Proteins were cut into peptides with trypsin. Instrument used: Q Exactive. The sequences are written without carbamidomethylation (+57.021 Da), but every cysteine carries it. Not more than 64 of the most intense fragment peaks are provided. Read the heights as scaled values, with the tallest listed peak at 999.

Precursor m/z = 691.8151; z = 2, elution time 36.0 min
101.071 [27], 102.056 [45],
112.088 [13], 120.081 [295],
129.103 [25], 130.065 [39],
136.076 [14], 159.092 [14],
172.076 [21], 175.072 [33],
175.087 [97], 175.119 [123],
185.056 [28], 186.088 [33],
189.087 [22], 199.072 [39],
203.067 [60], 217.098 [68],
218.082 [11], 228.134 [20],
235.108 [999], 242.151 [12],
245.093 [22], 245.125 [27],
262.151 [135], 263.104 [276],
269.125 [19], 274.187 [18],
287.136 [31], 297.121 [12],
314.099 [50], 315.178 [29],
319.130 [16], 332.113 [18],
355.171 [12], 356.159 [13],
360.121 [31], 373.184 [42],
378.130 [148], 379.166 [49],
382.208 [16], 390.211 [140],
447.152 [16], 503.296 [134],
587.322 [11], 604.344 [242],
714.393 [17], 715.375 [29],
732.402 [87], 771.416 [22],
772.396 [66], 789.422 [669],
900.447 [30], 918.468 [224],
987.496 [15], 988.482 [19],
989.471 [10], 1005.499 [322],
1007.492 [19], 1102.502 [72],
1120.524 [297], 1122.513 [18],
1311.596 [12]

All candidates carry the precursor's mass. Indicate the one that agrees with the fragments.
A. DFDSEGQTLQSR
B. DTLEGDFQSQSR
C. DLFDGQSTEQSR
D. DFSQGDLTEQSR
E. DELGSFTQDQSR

A fits best. Matched b and y ions stand at 12 for A, 3 for B, 3 for C, 5 for D and 3 for E.

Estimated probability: 99%
Assignments:
| m/z | ion |
|---|---|
| 235.108 | a_2 |
| 789.422 | y_7 |
| 1005.499 | y_9 |
| 1120.524 | y_10 |
| 120.081 | F immonium |
| 263.104 | b_2 |
| 604.344 | y_5 |
| 918.468 | y_8 |
| 378.130 | b_3 |
| 390.211 | y_3 |
| 262.151 | y_2 |
| 503.296 | y_4 |
| 175.119 | y_1 |
| 732.402 | y_6 |
| 772.396 | y_7-NH3 |
| 203.067 | DS internal |
| 102.056 | E immonium |
| 373.184 | y_3-NH3 |
| 186.088 | GQ internal |
| 175.072 | DS-CO internal |
| 287.136 | GQT internal |
| 360.121 | b_3-H2O |
| 715.375 | y_6-NH3 |
| 185.056 | DS-H2O internal |
| 101.071 | Q immonium |
| 245.125 | y_2-NH3 |
| 245.093 | b_2-H2O |
| 771.416 | y_7-H2O |
| 269.125 | GQT-H2O internal |
| 714.393 | y_6-H2O |
| 447.152 | b_4-H2O |
| 987.496 | y_9-H2O |
| 112.088 | R-NH3 immonium |
| 242.151 | LQ internal |
| 587.322 | y_5-NH3 |